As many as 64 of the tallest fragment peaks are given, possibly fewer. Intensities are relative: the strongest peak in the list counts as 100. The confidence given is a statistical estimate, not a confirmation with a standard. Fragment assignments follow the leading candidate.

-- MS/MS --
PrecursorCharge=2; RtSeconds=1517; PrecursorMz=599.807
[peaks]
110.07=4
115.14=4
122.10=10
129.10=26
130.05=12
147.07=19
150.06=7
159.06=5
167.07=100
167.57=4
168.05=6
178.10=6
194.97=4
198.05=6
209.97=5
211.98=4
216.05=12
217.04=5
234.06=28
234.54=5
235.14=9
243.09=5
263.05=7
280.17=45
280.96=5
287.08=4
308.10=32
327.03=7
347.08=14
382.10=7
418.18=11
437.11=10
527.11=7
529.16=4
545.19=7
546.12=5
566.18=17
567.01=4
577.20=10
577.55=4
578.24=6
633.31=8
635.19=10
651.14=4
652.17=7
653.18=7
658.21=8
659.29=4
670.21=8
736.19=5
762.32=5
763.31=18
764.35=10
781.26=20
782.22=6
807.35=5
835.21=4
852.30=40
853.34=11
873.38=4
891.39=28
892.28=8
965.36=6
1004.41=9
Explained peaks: [(147.07, "y1"), (234.06, "y2"), (347.08, "y3"), (418.18, "y4"), (633.31, "y6"), (762.32, "y7"), (891.39, "y8"), (1004.41, "y9"), (308.10, "b2"), (437.11, "b3"), (566.18, "b4"), (653.18, "b5"), (781.26, "b6"), (852.30, "b7"), (965.36, "b8"), (129.10, "y1-H2O"), (216.05, "y2-H2O"), (529.16, "y5-NH3"), (873.38, "y8-H2O"), (635.19, "b5-H2O"), (763.31, "b6-H2O"), (835.21, "b7-NH3"), (167.07, "a1"), (280.17, "a2"), (567.01, "b4 13C"), (764.35, "b6-H2O 13C"), (782.22, "b6 13C"), (853.34, "b7 13C"), (892.28, "y8 13C")]
Best hit: H[Carbamidomethyl]IEESQALSK
Probability: 45%
Not ruled out: [Carbamidomethyl]-HIEESQALSK, probability 45%
The site of the modification is ambiguous.
Measured neutral mass: 1197.599 Da

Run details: Proteins were digested with trypsin. Fragmentation method: HCD. Expect fragment mass errors of up to 0.5 m/z.